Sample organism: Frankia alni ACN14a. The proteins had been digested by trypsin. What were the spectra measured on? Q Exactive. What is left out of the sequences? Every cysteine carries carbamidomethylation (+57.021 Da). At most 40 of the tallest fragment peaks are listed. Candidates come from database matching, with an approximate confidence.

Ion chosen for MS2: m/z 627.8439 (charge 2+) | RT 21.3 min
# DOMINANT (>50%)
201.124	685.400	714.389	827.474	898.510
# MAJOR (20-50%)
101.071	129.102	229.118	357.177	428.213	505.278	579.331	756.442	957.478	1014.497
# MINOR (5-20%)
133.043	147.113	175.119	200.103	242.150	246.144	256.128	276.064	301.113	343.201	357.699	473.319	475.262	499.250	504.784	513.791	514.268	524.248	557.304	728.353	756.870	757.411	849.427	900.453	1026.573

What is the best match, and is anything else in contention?
DLQAAAPDRVAK
Reliability: 99%

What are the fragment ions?
147.113 y1
473.319 y4
685.400 y6
343.201 y6++
756.442 y7
827.474 y8
898.510 y9
1026.573 y10
513.791 y10++
229.118 b2
357.177 b3
428.213 b4
499.250 b5
129.102 y1-H2O
504.784 y10-H2O++
505.278 y10-NH3++
201.124 a2
200.103 internal QA
101.071 Q immonium
Likely interfering peptide: AGLGGGEPAATGAAR/2 at m/z 628.32, with y1 175.119, b3 242.150, y5 475.262, y8 714.389, y10 900.453, y11 957.478, y12 1014.497